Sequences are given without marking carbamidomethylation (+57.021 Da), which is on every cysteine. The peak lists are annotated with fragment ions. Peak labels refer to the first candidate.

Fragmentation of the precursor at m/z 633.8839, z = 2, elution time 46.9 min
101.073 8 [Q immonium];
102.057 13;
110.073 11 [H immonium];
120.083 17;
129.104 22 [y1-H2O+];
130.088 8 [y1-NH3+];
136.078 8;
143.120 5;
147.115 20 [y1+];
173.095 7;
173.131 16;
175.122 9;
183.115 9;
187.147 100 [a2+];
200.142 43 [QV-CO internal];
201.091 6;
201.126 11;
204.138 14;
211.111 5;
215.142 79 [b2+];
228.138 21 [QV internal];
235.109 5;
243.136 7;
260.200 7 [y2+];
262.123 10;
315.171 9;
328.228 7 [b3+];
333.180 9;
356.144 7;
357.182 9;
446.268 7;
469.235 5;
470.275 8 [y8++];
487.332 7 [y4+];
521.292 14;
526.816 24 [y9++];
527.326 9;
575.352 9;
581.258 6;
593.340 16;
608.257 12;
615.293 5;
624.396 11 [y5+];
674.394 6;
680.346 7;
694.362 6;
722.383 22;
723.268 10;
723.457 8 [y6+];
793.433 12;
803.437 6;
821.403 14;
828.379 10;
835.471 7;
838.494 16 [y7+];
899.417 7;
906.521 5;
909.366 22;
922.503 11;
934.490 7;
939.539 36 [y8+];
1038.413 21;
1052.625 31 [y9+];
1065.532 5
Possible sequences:
* TLLTDVHQVIK: almost certain
Modifications: none
Error: +14.9 ppm
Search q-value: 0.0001
From protein: DUF1189 domain-containing protein (CNY62_01920, A0A1D2LTE8)
Protein positions: 53-63
Precursor neutral mass: 1265.753 Da
Order taken from the database: T1-L2, Q8-V9

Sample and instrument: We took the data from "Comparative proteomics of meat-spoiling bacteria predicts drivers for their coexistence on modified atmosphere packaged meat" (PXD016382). Recorded for this sample: material: bacterial cells; medium: meat simulation medium; time: exponential growth phase. Proteins were proteolysed with trypsin. Which instrument and fragmentation? Q Exactive HF-X and HCD.